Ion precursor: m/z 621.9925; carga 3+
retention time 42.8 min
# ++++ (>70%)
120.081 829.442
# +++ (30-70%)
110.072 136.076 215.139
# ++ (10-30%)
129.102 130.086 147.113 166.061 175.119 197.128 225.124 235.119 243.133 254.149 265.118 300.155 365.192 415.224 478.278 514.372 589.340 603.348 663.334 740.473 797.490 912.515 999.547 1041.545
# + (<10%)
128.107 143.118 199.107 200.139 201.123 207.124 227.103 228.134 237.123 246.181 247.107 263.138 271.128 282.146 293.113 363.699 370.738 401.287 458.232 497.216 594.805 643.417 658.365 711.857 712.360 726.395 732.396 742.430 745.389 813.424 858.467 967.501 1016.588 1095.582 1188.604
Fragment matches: y1 +R 175.12, y3 +IL 401.29, y4 +L 514.37, y5 +E 643.42, y6 +P 740.47, y6^2+ 370.74, y7 +G 797.49, y8 +N[Deamidated] 912.52, y10 +M[Oxidation]E 1188.60, y10^2+ 594.81, b2 +NL 228.13, b3 +H 365.19, b4 +I 478.28, b6-H2O 658.37, a2 200.14, immonium H 110.07
Interpretation: NLHIPTM[Oxidation]EN[Deamidated]GPELILR 99%
Modified residues: oxidation on M7 and deamidation on N9
Monoisotopic mass: 1862.9560 Da
Intensity explained: 22%
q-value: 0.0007
Source protein: Branched-chain-amino-acid aminotransferase, mitochondrial (BCAT2, O15382)
Location: 356-371
Organism: Homo sapiens
Measured neutral mass: 1862.956 Da
Stretches of unproven order: N1-L2, P5-T6, M7-E8

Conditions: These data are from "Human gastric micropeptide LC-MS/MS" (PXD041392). Organism: Homo sapiens. Sample details: extract: 3-10 kDa ultrafiltration fraction. Proteolysis was carried out with trypsin. These are HCD spectra acquired on Orbitrap Fusion Lumos.